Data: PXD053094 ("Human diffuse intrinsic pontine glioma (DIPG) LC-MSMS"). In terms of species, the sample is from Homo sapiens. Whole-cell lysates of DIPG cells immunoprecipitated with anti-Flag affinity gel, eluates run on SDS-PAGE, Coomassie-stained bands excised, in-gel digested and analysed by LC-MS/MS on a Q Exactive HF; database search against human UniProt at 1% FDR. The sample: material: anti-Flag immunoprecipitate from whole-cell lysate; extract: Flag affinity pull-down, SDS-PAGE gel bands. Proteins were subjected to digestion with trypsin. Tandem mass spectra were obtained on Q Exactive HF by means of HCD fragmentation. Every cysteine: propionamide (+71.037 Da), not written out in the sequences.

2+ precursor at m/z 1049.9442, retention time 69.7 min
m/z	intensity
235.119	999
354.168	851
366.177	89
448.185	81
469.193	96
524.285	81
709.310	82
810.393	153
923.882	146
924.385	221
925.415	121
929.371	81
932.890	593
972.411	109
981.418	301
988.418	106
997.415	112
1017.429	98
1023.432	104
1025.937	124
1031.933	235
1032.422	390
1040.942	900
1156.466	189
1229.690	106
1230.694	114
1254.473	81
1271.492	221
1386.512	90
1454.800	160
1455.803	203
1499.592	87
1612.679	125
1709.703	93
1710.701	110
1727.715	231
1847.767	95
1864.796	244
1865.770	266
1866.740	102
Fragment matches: {"y4+": 448.185, "y11+": 1156.466, "y12+": 1271.492, "y13+": 1386.512, "y14+": 1499.592, "y15+": 1612.679, "y16+": 1727.715, "y17+": 1864.796, "y17++": 932.890, "y18++": 981.418, "b2+": 235.119, "b18++": 997.415, "y12-NH3+": 1254.473, "y16-H2O+": 1709.703, "y16-NH3+": 1710.701, "y17-NH3+": 1847.767, "y17-H2O++": 923.882, "y17-NH3++": 924.385, "y18-H2O++": 972.411, "b3-H2O+": 354.168, "b4-H2O+": 469.193, "b7-H2O+": 810.393, "b8-H2O+": 925.415, "b18-H2O++": 988.418, "precursor-H2O++": 1040.942, "internal-HDI": 366.177}
Peptide: HPHDIIDDINSGAVECPAS + a calcium ion in place of two protons (+37.947 Da) (site open) - 0.90
Species: Homo sapiens
Precursor neutral mass: 2097.874 Da